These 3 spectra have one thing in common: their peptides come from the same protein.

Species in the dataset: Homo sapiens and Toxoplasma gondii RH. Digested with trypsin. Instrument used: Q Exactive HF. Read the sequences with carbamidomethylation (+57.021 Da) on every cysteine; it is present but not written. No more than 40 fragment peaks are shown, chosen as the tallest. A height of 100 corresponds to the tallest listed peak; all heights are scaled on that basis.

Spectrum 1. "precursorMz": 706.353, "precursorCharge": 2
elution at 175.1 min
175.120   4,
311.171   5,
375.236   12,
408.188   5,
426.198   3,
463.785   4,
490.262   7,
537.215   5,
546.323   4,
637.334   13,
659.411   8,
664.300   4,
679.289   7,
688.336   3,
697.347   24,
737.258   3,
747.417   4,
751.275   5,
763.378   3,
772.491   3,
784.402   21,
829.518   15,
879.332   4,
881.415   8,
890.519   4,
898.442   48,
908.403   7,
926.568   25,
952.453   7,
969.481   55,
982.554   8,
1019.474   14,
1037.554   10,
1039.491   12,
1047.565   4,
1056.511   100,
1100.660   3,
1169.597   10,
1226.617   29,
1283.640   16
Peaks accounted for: y9 at 1056.511 | y8 at 969.481 | y7 at 898.442 | y11 at 1226.617 | precursor-H2O^2 at 697.347 | y6 at 784.402 | y12 at 1283.640 | y5 at 637.334 | y9-NH3 at 1039.491 | y3 at 375.236 | y10 at 1169.597 | y7-NH3 at 881.415 | y4 at 490.262 | y8-NH3 at 952.453 | y1 at 175.120 | b5-NH3 at 426.198
Rank 1: QGGLSANFFDSIR
Probability: 99%

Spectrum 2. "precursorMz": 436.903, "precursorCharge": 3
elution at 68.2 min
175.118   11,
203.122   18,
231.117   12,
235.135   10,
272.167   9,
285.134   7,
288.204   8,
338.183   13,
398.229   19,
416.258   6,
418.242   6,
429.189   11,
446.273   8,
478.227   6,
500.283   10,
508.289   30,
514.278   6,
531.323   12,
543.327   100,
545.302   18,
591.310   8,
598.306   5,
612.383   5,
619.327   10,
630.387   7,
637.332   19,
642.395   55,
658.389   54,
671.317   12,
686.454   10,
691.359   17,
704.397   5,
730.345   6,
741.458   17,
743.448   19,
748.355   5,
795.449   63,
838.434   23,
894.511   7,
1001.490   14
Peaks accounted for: y6 at 795.449 | y5 at 658.389 | y6^2 at 398.229 | y4 at 545.302 | y1 at 175.118 | y2 at 288.204 | y7 at 894.511 | y3 at 416.258 | y10^2 at 598.306
Rank 1: LGDEVHLEQLR
Probability: 99%
Another precursor seems to contribute: MVVPSALR, charge 2, m/z 436.76; its peaks: b2 at 231.117 | y4 at 446.273 | y5 at 543.327 | y6 at 642.395 | y7 at 741.458

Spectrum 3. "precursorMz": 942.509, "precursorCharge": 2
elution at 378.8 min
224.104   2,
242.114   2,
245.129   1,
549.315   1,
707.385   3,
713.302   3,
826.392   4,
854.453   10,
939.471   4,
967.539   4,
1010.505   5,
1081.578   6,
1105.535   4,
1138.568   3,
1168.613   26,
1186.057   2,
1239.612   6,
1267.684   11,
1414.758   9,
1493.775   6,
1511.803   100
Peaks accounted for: y13 at 1511.803 | y10 at 1168.613 | y11 at 1267.684 | y7 at 854.453 | y12 at 1414.758 | y9 at 1081.578 | y8 at 967.539 | y6 at 707.385 | b3-H2O at 242.114 | internal PF at 245.129 | y4 at 549.315
Rank 1: ASTIPFVSNLFSAFLNR
Probability: 99%

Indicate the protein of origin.
Myosin F (BN1205_029490, B9QML2, Toxoplasma gondii).